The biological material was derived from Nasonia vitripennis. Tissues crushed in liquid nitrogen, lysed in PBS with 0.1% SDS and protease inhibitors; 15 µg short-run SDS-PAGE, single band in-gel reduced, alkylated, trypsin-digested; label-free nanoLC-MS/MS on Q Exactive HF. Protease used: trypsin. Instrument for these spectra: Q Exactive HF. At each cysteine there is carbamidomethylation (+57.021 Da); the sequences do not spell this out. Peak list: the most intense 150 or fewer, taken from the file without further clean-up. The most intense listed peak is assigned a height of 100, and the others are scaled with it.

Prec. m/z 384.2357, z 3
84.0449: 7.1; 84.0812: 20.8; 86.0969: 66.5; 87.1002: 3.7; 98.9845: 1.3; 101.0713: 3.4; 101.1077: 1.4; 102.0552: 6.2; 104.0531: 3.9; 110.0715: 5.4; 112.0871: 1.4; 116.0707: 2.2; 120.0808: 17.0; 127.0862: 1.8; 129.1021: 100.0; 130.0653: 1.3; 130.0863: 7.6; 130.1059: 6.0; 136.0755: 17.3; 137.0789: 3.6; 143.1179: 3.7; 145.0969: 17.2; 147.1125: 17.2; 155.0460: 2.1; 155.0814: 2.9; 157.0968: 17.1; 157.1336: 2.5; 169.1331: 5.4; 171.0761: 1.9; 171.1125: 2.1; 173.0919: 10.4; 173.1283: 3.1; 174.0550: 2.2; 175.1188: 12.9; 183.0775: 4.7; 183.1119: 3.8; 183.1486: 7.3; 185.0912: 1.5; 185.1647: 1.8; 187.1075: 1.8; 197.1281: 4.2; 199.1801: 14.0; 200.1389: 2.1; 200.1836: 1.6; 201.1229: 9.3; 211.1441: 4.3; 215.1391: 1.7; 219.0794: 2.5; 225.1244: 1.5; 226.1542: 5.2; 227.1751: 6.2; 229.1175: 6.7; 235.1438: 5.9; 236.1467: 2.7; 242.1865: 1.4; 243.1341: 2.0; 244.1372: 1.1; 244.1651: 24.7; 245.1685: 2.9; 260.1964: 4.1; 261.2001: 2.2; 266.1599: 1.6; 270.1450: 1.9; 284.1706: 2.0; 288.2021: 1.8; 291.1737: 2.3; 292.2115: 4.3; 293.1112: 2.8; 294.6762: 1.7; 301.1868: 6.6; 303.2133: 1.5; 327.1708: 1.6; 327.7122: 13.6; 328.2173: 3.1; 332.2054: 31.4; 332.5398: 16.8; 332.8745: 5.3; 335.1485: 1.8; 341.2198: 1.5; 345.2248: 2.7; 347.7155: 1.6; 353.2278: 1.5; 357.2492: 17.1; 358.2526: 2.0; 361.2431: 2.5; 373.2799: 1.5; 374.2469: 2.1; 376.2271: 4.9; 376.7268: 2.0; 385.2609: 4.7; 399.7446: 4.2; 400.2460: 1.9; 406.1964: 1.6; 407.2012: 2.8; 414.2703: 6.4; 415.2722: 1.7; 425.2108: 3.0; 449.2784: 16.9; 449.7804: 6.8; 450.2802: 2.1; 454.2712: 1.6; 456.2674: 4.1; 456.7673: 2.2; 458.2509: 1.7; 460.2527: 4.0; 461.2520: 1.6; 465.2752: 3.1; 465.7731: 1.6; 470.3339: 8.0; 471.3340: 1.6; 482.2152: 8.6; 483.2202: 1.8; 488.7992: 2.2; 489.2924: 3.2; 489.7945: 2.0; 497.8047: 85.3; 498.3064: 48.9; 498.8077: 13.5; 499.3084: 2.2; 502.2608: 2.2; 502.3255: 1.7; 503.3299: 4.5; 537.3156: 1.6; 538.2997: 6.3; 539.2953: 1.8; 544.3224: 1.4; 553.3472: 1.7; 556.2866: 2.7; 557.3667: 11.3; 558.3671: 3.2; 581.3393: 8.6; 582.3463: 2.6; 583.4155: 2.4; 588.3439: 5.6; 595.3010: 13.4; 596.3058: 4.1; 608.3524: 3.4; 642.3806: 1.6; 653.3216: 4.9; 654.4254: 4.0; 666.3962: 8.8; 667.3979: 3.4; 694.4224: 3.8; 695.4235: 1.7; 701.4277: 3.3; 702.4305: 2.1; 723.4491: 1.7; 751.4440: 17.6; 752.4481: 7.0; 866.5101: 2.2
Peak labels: 147.1125 y_1 +K, 244.1651 y_2 +P, 301.1868 y_3 +G, 414.2703 y_4 +L, 642.3806 y_6 +VE, 399.7446 y_7(2+) +R, 449.2784 y_8(2+) +V, 497.8047 y_9(2+) +P, 332.2054 y_9(3+), 157.0968 b_2 +GV, 454.2712 b_9(2+), 130.0863 y_1-NH3, 488.7992 y_9-H2O(2+), 489.2924 y_9-NH3(2+), 129.1021 a_2, 226.1542 a_3, 127.0862 int. GP-CO, 143.1179 int. LG-CO, 155.0814 int. GP, 169.1331 int. VP-CO, 171.1125 int. LG, 197.1281 int. VP, 201.1229 int. VE-CO, 215.1391 int. EL-CO, 225.1244 int. EL-H2O, 229.1175 int. VE, 243.1341 int. EL, 353.2278 int. PVR, 498.3064 int. RVEL, 581.3393 int. PVRVE, 694.4224 int. PVRVEL, 84.0449 immonium E-H2O, 84.0812 immonium K-NH3, 86.0969 immonium L/I, 101.1077 immonium K, 102.0552 immonium E, 112.0871 immonium R-NH3, 87.1002 immonium L/I isotope, 130.1059 a_2 isotope, 245.1685 y_2 isotope, 332.5398 y_9(3+) isotope, 332.8745 y_9(3+) 2nd isotope, 400.2460 y_7(2+) isotope, 415.2722 y_4 isotope, 449.7804 y_8(2+) isotope, 450.2802 y_8(2+) 2nd isotope, 489.7945 y_9-NH3(2+) isotope, 499.3084 int. RVEL isotope, 582.3463 int. PVRVE isotope, 695.4235 int. PVRVEL isotope
Sequences that fit: {"GVPVRVELGPK": 0.99}
Chemical formula: C52H91N15O14
Calculated mass: 1149.6870 Da
Precursor mass error: -1.5 ppm
Matched intensity: 57%
Stretches of unproven order: G1-V2, V6-E7